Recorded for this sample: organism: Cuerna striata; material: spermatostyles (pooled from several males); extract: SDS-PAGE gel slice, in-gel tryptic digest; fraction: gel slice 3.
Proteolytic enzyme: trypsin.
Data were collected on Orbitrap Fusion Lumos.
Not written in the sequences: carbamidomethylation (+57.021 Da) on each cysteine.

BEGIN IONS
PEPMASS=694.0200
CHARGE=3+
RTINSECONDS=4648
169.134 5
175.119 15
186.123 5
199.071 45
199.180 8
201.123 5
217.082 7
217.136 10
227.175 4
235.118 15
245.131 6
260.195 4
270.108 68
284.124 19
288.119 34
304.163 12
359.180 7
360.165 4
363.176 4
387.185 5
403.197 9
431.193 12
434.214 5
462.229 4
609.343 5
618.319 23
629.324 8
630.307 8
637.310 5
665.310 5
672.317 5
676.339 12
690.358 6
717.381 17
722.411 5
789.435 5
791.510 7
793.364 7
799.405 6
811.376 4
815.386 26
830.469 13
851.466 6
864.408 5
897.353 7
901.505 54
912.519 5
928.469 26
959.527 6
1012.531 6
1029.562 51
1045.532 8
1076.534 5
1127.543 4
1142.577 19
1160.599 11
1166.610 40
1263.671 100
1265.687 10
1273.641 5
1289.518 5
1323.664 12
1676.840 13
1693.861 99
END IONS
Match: DTAVPGEFPHQALVGVTADR [99%]
Mods: none
Share of listed intensity explained: 67%
Bonds covered: 12 of 19
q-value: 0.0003
Source protein: Peptidase S1 domain-containing protein (g.11980, A0A1B6F8I6)
Precursor neutral mass: 2079.038 Da
Residues the ladder does not order: D1-T2, P5-F8, G15-V16, T17-D19
Fragment ions: 175.119 -> y1, 199.071 -> b2-H2O, 201.123 -> int VT, 217.082 -> b2, 235.118 -> int PH, 270.108 -> b3-H2O, 284.124 -> int PGE, 288.119 -> b3, 363.176 -> int PHQ, 387.185 -> b4, 431.193 -> int PGEF, 434.214 -> int PHQA, 462.229 -> y4, 618.319 -> y6, 717.381 -> y7, 830.469 -> y8, 901.505 -> y9, 1012.531 -> y10-NH3, 1029.562 -> y10, 1166.610 -> y11, 1263.671 -> y12, 1676.840 -> y16-NH3, 1693.861 -> y16